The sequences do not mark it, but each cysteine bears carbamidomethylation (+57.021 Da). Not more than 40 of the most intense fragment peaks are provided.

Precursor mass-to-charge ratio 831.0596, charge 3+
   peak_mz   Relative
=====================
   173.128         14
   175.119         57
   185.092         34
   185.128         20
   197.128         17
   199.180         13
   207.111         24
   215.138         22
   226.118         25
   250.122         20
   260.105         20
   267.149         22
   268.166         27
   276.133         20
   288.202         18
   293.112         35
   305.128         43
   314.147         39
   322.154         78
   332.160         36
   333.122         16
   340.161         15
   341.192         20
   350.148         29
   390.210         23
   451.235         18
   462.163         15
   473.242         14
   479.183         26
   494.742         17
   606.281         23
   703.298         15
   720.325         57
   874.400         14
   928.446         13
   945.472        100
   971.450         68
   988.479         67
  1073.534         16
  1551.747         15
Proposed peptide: unassigned
Measured neutral mass: 2490.157 Da

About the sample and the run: Protease: trypsin. Fragmentation was carried out by HCD.